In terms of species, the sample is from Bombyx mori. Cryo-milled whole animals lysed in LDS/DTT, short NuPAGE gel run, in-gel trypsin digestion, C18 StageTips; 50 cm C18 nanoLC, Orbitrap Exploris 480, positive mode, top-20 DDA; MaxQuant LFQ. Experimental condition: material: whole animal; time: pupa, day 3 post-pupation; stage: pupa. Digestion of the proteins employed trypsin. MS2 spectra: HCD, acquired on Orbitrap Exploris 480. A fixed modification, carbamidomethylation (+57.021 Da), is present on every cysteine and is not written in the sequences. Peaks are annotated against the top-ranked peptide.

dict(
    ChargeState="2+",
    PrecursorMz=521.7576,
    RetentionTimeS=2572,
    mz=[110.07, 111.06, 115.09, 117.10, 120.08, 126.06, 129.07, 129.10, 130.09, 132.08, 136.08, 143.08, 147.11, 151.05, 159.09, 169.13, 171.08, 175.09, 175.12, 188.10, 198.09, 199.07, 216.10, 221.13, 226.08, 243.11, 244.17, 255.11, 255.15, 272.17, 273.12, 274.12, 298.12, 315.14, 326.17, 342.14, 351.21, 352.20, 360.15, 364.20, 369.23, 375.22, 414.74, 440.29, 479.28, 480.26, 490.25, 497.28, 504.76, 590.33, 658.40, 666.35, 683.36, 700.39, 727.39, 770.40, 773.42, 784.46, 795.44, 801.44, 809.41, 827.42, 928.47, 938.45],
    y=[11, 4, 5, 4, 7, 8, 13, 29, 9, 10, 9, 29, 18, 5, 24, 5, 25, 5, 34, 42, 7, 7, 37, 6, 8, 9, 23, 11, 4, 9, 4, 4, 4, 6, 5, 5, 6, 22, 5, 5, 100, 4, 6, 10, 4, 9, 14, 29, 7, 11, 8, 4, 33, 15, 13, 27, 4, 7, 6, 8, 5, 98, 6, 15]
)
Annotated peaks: [(175.12, "y1 +R"), (272.17, "y2 +P"), (369.23, "y3 +P"), (497.28, "y4 +Q"), (683.36, "y5 +W"), (770.40, "y6 +S"), (827.42, "y7 +G"), (928.47, "y8 +T"), (216.10, "b2 +NT"), (273.12, "b3 +G"), (360.15, "b4 +S"), (255.15, "y2-NH3"), (351.21, "y3-H2O"), (352.20, "y3-NH3"), (479.28, "y4-H2O"), (480.26, "y4-NH3"), (809.41, "y7-H2O"), (198.09, "b2-H2O"), (199.07, "b2-NH3"), (255.11, "b3-H2O"), (342.14, "b4-H2O"), (188.10, "a2"), (274.12, "int SW"), (159.09, "imm(W)")]
Proposed peptide: NTGSWQPPR
Assignment confidence: 99%
Modified residues: none | Elemental formula: C45H67N15O14 | Calculated mass: 1041.4992 Da | Precursor mass error: +1.4 ppm | Share of listed intensity explained: 58% | Cleavages seen: 8 of 8 | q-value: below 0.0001 | Order not shown by the fragments: none